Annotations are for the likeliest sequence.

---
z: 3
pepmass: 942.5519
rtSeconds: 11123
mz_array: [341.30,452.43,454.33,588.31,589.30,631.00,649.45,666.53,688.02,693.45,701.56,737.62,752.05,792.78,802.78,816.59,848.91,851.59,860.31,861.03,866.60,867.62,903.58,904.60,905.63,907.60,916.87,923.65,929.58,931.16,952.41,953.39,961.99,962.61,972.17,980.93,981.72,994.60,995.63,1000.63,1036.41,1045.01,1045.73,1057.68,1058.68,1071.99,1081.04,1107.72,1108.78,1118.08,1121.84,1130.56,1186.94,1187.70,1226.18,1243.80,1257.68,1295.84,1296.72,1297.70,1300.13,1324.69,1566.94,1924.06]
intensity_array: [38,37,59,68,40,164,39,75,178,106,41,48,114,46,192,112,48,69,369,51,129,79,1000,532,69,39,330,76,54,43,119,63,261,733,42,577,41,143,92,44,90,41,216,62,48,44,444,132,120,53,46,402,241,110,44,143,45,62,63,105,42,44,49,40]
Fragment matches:
- y4, 693.45
- y6, 903.58
- y6(2+), 452.43
- y7(2+), 631.00
- y8(2+), 688.02
- y9(2+), 752.05
- y10(2+), 802.78
- y11(2+), 860.31
- y12(2+), 916.87
- y13(2+), 952.41
- y14(2+), 980.93
- y15(2+), 1045.01
- y16(2+), 1081.04
- y17(2+), 1130.56
- y18(2+), 1186.94
- b3, 341.30
- b4, 454.33
- b6, 666.53
- b7, 737.62
- b8, 866.60
- b9, 923.65
- b10, 994.60
- b11, 1107.72
- b16(2+), 961.99
- b21(2+), 1226.18
- y12-H2O(2+), 907.60
- b6-NH3, 649.45
- b8 isotope, 867.62
- y6 isotope, 904.60
- b10 isotope, 995.63
Shortlist:
- LNIIIVAEGAIDTQNK[+229.1629]PITSEK[+229.1629]	secure
PTMs: a TMT 6/10/11-plex tag on K16 and a TMT 6/10/11-plex tag on K22
Formula: C120[13C]8H219N29[15N]2O39
Error: +0.8 ppm
Intensity explained: 67%
Bond coverage: 16 of 21
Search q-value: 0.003
Species: Homo sapiens
Residues the ladder does not order: L1-I3, P17-I18, T19-E21

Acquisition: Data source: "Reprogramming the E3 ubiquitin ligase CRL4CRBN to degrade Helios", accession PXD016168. Sample: Homo sapiens. Conditions of this sample: run type: fraction series; strain: Jurkat; material: cells; health: T-cell acute lymphoblastic leukemia cell line; time: 4 hours; tmt channels: vehicle (DMSO) x3, ALV1 1 µM, ALV2 1 µM; fraction: 15. The digesting enzyme was trypsin. Data were collected with CID fragmentation on Orbitrap Fusion Lumos. Fragments were measured at unit resolution, so match them within 0.5 m/z.